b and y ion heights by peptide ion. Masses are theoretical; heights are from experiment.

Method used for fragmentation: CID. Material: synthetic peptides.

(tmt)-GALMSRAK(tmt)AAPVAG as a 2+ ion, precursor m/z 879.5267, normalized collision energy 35
287.192 2 b1
343.198 3 y4
358.229 5 b2
414.235 2 y5
421.768 1 y7²⁺
457.287 3 y8²⁺
458.765 1 b7²⁺
471.313 6 b3
485.272 2 y6
535.338 8 y9²⁺
578.854 2 y10²⁺
602.353 4 b4
637.394 19 b8²⁺
644.374 5 y11²⁺
672.913 38 b9²⁺
689.385 7 b5
700.916 14 y12²⁺
708.432 100 b10²⁺
736.434 6 y13²⁺
756.958 27 b11²⁺
806.492 70 b12²⁺
842.011 52 b13²⁺
842.530 33 y7
845.486 10 b6
913.567 5 y8
916.524 3 b7
1069.668 2 y9
1156.700 5 y10
1273.781 2 b8
1287.740 4 y11
1344.819 2 b9
1400.824 2 y12
1415.856 12 b10

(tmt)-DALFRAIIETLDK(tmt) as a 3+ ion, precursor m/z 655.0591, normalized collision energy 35
345.197 9 b1
376.276 74 y1
416.234 28 b2
417.742 9 y5²⁺
452.266 4 b6²⁺
474.284 4 y6²⁺
491.303 19 y2
508.808 9 b7²⁺
529.318 12 b3
530.826 3 y7²⁺
565.350 42 b8²⁺
566.345 3 y8²⁺
604.387 19 y3
629.871 28 b9²⁺
644.395 30 y9²⁺
676.387 6 b4
680.395 19 b10²⁺
705.434 25 y4
717.930 4 y10²⁺
736.937 16 b11²⁺
774.472 4 y11²⁺
794.451 100 b12²⁺
809.990 46 y12²⁺
832.488 3 b5
834.477 14 y5
903.525 57 b6
947.561 10 y6
1016.609 4 b7
1060.645 4 y7
1129.693 1 b8
1131.682 7 y8
1258.736 1 b9

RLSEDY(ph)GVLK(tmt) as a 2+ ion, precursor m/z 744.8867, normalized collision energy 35
270.192 15 b2
301.151 1 b5²⁺
357.224 3 b3
376.276 100 y1
422.665 1 b6²⁺
444.743 10 y5²⁺
486.267 13 b4
489.360 35 y2
500.710 4 b8²⁺
502.257 4 y6²⁺
557.252 2 b9²⁺
566.778 1 y7²⁺
588.428 8 y3
601.294 63 b5
610.294 11 y8²⁺
645.450 8 y4
666.836 36 y9²⁺
844.324 5 b6
888.479 82 y5
901.345 5 b7
1000.414 17 b8
1003.506 14 y6
1113.498 23 b9
1132.549 17 y7
1219.581 21 y8
1332.665 47 y9

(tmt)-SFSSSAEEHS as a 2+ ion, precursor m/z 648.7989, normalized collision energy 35
243.109 10 y2
317.202 2 b1
372.151 8 y3
464.271 3 b2
501.194 3 y4
551.303 3 b3
572.231 4 y5
596.278 100 b9²⁺
638.335 4 b4
659.263 1 y6
725.367 8 b5
746.295 2 y7
796.404 11 b6
833.327 2 y8
925.446 41 b7
980.396 2 y9
1054.489 99 b8

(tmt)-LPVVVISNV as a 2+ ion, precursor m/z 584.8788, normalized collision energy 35
232.129 14 y2
319.161 30 y3
343.254 12 b1
432.245 33 y4
440.307 2 b2
531.314 12 y5
539.375 21 b3
630.382 5 y6
638.444 28 b4
737.512 100 b5
826.503 7 y8
850.596 65 b6
937.628 35 b7